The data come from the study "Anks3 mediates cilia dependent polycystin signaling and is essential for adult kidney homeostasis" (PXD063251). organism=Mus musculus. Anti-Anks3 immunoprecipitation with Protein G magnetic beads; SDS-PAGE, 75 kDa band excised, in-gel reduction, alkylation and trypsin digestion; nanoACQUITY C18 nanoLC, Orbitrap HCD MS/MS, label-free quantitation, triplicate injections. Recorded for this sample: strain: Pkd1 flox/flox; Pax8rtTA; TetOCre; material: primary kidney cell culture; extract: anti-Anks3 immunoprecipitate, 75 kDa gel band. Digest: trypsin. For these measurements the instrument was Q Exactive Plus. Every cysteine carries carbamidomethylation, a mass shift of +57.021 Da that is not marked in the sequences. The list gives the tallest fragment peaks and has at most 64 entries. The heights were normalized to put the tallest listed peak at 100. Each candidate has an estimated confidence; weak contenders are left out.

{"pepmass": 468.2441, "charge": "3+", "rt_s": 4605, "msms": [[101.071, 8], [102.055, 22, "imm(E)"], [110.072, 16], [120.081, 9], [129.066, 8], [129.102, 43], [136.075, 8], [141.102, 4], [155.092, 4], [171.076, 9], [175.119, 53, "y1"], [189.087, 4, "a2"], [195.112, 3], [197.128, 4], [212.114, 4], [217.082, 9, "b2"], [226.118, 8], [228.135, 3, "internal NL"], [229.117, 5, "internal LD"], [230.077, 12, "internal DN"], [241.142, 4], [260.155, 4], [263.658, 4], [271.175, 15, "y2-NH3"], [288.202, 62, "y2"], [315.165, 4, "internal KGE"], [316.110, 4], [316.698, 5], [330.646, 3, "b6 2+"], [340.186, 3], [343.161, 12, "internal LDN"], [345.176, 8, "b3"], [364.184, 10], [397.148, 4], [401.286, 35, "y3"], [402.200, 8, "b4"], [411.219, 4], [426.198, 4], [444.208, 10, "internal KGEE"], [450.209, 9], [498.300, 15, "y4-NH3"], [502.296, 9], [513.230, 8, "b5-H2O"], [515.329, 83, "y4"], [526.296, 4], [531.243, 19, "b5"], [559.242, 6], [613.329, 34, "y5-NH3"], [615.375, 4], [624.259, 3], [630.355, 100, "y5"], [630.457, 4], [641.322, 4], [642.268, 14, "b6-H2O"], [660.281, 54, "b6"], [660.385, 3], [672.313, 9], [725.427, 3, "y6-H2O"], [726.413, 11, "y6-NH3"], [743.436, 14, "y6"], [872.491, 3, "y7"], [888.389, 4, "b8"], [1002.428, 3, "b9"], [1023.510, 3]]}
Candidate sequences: {"TDKGEELDNLIR": "99%"}
Modifications: none
Theoretical neutral mass: 1401.7100 Da
Precursor mass error: +0.4 ppm
Intensity explained: 73%
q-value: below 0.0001
Source protein: Sciellin (Scel, Q9EQG3)
Protein positions: 223-234